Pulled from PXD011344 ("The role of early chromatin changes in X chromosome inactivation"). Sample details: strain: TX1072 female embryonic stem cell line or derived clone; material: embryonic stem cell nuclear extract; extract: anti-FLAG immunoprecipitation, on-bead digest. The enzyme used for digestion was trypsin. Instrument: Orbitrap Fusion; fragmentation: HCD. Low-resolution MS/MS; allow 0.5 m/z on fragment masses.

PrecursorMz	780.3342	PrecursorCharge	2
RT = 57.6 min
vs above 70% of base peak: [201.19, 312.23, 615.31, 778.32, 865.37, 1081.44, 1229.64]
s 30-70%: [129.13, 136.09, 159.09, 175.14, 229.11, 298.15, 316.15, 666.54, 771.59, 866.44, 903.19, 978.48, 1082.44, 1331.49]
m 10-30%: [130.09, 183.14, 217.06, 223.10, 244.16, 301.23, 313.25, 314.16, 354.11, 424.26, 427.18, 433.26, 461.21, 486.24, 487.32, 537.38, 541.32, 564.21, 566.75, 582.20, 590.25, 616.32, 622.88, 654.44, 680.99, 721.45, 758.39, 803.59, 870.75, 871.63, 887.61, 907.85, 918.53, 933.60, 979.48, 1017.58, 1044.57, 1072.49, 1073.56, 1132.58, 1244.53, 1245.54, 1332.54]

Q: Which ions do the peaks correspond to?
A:
  175.14 y1 +R
  312.23 y2 +H
  427.18 y3 +D
  590.25 y4 +Y
  721.45 y5 +M
  778.32 y6 +G
  865.37 y7 +S
  433.26 y7++
  978.48 y8 +L
  1081.44 y9 +C
  541.32 y9++
  1244.53 y10 +Y
  622.88 y10++
  1331.49 y11 +S
  666.54 y11++
  229.11 b2 +DL
  316.15 b3 +S
  582.20 b5 +YC
  298.15 b3-H2O
  461.21 b4-H2O
  564.21 b5-H2O
  201.19 a2
  771.59 p-H2O++
  136.09 Y immonium
  866.44 y7 M+1
  979.48 y8 M+1
  1082.44 y9 M+1
  1245.54 y10 M+1
  1332.54 y11 M+1

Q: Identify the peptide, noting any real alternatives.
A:
1. DLSYCLSGMYDHR, 99%